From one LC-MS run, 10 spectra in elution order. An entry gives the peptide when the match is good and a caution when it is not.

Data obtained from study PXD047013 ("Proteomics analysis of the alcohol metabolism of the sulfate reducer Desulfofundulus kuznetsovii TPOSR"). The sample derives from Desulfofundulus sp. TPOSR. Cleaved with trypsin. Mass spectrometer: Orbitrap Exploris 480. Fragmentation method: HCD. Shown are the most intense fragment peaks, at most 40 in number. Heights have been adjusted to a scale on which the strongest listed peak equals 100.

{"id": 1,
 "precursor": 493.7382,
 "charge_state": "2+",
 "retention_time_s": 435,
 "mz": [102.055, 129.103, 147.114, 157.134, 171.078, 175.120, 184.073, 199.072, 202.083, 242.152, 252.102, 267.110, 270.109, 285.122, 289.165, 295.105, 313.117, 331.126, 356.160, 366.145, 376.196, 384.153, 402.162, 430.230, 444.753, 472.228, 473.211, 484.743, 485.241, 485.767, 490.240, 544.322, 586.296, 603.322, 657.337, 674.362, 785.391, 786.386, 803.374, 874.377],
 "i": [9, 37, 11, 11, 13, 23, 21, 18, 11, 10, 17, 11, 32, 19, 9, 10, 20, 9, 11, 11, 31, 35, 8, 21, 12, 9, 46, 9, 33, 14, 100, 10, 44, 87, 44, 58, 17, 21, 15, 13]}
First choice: GGSE[-18.0106]AINSNR
Posterior probability: 90%
Molecular formula: C38H63N15O16
Calculated mass: 985.4577 Da
Cleavages seen: 7 of 9
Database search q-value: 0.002
Order not shown by the fragments: G1-S3
Ion assignments:
ion	m/z
internal SE[-18.0106]-28	171.078
y1	175.120
b3-18	184.073
internal SE[-18.0106]	199.072
b3	202.083
internal SE[-18.0106]A-18	252.102
internal SE[-18.0106]A	270.109
a4	285.122
y2	289.165
b4-18	295.105
b4	313.117
a5	356.160
b5-18	366.145
y3	376.196
b5	384.153
y4-18	472.228
y4-17	473.211
y4	490.240
y5-17	586.296
y5	603.322
y6-17	657.337
y6	674.362
y7	785.391

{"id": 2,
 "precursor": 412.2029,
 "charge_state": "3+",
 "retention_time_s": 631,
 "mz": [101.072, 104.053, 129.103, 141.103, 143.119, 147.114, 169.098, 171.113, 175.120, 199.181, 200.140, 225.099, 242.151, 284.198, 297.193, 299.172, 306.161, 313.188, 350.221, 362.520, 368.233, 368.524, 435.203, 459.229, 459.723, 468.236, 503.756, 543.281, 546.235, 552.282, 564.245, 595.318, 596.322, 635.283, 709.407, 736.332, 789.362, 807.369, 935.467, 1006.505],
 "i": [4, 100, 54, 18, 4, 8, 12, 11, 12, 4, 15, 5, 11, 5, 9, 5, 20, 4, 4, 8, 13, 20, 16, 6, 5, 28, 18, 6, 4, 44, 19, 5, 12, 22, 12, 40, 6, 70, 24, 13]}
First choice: no reliable match

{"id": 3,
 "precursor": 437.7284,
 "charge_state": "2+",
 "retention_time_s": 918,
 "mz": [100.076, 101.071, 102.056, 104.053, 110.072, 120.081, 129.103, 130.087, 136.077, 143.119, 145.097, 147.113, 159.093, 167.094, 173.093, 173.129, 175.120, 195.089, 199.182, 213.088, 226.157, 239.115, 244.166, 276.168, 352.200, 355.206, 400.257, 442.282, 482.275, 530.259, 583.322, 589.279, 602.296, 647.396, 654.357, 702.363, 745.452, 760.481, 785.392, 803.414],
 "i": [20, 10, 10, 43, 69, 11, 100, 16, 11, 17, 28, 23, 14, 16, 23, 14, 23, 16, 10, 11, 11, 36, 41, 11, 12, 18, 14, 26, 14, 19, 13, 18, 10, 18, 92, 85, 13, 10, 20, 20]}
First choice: ATLRPDMA
Posterior probability: 99%
Molecular formula: C36H63N11O12S
Calculated mass: 873.4378 Da
Cleavages seen: 6 of 7
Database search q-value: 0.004
Peptide ends: one end was not made by the enzyme
Order not shown by the fragments: P5-D6
Ion assignments:
ion	m/z
Imm-M	104.053
a2	145.097
b2	173.093
b4	442.282
internal LRPD	482.275
y5	589.279
b6	654.357
y6	702.363
b7	785.392
y7	803.414

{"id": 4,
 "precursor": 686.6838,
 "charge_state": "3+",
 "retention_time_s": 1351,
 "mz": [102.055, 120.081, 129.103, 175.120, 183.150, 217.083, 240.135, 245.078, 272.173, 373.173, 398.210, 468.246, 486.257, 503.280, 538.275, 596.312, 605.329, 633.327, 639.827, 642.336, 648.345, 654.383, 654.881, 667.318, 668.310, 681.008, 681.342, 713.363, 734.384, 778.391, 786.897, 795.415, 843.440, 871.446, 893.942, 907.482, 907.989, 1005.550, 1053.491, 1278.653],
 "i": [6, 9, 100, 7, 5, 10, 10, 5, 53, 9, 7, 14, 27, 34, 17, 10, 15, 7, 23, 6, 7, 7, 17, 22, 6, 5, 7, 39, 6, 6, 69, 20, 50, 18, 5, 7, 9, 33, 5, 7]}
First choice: unknown

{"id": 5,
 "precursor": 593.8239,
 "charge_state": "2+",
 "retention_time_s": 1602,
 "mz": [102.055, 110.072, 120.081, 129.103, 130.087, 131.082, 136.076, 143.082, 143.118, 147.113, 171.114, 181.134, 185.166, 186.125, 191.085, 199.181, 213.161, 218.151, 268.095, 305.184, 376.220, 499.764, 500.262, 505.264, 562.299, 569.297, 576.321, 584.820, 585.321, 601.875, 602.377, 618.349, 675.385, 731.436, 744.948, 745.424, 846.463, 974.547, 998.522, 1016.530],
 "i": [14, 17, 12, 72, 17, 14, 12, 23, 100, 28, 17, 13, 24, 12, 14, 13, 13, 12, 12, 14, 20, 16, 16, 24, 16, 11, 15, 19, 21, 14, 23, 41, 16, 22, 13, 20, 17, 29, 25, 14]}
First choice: GIST[-18.0106]DILEASAK
Posterior probability: 50%
Alternative assignments: GIS[-18.0106]TDILEASAK, probability 35%
The fragments leave the site open.
Ion assignments under the best match:
ion	m/z
Imm-E	102.055
y1-18	129.103
y1-17	130.087
a2	143.118
y1	147.113
b2	171.114
y2	218.151
y3	305.184
y4	376.220
y10-18(2+)	499.764
y10-17(2+)	500.262
y5	505.264
b6	569.297
prec-18(2+)	584.820
prec-18(2+) isotope	585.321
y6	618.349
y7	731.436
y8	846.463
y10-18	998.522
y10	1016.530

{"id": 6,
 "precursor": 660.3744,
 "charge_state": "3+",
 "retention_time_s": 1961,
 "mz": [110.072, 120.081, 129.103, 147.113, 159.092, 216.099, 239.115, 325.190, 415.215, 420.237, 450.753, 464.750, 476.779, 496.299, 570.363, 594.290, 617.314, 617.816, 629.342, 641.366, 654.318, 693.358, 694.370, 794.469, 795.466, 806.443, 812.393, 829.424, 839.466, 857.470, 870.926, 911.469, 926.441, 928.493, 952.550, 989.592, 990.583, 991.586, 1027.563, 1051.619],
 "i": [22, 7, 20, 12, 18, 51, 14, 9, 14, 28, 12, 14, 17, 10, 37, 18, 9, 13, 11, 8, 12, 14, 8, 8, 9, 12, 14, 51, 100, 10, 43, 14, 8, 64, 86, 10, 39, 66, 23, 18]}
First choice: WTNKVAEVVLGT[-18.0106]EPNIVK
Posterior probability: 25%
Alternative assignments: WTNKVAEVVLGTE[-18.0106]PNIVK, probability 15%
The fragments leave the site open.
Ion assignments under the best match:
ion	m/z
y1-18	129.103
y1	147.113
Imm-W	159.092
internal TN	216.099
internal PNI	325.190
b7(2+)	415.215
y8(2+)	420.237
b8(2+)	464.750
y9(2+)	476.779
y5	570.363
b5	629.342
b7-17	812.393
b7	829.424
y8	839.466
b8-17	911.469
b8	928.493
y9	952.550
b9	1027.563
y10	1051.619

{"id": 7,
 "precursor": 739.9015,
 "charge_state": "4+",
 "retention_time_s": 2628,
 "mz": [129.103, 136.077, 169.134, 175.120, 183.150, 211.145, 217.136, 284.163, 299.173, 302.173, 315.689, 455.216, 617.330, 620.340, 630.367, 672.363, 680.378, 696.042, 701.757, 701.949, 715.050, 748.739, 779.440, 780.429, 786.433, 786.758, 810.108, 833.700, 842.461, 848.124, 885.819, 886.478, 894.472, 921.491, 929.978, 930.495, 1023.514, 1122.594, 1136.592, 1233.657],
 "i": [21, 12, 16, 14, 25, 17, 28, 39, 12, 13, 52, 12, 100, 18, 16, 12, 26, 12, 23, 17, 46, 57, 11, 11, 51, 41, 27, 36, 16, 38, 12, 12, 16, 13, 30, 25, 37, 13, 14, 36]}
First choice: STLLNALT[+27.9949]GAGVPAEDKLFATLDPTTRR
Posterior probability: 15%
Alternative assignments: STLLNALTGAGVPAEDKLFAT[+27.9949]LDPTTRR, probability 15%
The fragments leave the site open.
Ion assignments under the best match:
ion	m/z
y1	175.120
b3-18	284.163
internal LNA	299.173
b3	302.173
y5(2+)	315.689
y5	630.367
y21(3+)	748.739
y22(3+)	786.433
y23(3+)	810.108
b8	842.461
y24(3+)	848.124
y25(3+)	885.819
y21(2+)	1122.594

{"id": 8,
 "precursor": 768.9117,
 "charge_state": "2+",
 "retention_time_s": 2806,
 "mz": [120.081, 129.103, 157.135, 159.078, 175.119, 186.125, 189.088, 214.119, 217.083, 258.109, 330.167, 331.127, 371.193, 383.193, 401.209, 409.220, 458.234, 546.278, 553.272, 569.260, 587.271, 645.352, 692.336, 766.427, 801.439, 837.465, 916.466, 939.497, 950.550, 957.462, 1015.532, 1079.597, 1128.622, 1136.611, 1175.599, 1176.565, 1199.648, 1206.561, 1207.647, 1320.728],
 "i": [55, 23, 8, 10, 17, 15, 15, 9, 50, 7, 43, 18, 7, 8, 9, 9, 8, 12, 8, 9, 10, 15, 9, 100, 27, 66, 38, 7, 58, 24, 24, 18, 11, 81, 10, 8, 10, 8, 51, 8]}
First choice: SELAGELAPFLSFR
Posterior probability: 99%
Molecular formula: C71H109N17O21
Calculated mass: 1535.7984 Da
Cleavages seen: 9 of 13
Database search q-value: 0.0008
Peptide ends: one end was not made by the enzyme
Order not shown by the fragments: S1-E2, P9-L11, S12-F13
Ion assignments:
ion	m/z
Imm-F	120.081
y1	175.119
a2	189.088
b2	217.083
internal AGE	258.109
b3	330.167
internal ELAG	371.193
b4-18	383.193
b4	401.209
y3	409.220
b6-18	569.260
b6	587.271
y6	766.427
y7	837.465
y8	950.550
y9	1079.597
y10	1136.611
y11	1207.647
y12	1320.728

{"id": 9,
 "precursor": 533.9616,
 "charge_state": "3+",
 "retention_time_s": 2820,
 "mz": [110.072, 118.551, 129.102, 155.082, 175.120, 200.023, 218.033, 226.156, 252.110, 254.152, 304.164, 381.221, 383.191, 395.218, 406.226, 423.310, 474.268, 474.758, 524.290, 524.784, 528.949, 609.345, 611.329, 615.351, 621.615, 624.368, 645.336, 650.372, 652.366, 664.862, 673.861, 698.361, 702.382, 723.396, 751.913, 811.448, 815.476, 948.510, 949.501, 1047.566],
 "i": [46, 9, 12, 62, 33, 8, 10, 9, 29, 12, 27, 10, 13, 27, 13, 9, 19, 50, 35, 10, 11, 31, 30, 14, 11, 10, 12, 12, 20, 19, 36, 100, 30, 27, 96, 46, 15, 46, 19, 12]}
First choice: PGVEGLVHISHLADR
Posterior probability: 99%
Molecular formula: C70H114N22O21
Calculated mass: 1598.8529 Da
Cleavages seen: 11 of 14
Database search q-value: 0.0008
Peptide ends: one end was not made by the enzyme
Order not shown by the fragments: G5-L6, L12-D14
Ion assignments:
ion	m/z
Imm-H	110.072
b2	155.082
y1	175.120
a3	226.156
b3	254.152
b4	383.191
b8(2+)	395.218
y7(2+)	406.226
y4	474.268
y8(2+)	474.758
y9(2+)	524.290
y11(2+)	609.345
y5	611.329
b7	652.366
y12-18(2+)	664.862
y12(2+)	673.861
y6	698.361
y13(2+)	723.396
y14(2+)	751.913
y7	811.448
y8	948.510
y9	1047.566

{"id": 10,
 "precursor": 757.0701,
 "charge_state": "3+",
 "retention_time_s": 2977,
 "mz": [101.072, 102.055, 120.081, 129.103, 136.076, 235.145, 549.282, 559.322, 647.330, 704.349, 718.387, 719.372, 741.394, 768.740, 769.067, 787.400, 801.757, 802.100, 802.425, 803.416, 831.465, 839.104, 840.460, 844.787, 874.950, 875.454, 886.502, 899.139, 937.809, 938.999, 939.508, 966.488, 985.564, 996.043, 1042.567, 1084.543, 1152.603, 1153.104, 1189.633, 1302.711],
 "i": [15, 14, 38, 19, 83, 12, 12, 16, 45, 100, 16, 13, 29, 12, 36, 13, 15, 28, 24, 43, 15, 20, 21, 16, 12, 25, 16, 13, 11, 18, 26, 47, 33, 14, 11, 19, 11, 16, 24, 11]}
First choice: LISFQELPGGFIYVGPFNNR isolated at M+1
Posterior probability: 90%
Molecular formula: C108H158N26O28
Calculated mass: 2267.1739 Da
Cleavages seen: 8 of 19
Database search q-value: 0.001
Order not shown by the fragments: L1-E6, P8-G10, P16-R20
Ion assignments:
ion	m/z
Imm-Q	101.072
Imm-E	102.055
Imm-F	120.081
Imm-Y	136.076
y5	647.330
y6	704.349
b6	718.387
y13(2+)	719.372
y7	803.416
b7	831.465
y8	966.488
b10	1042.567
b11	1189.633
b12	1302.711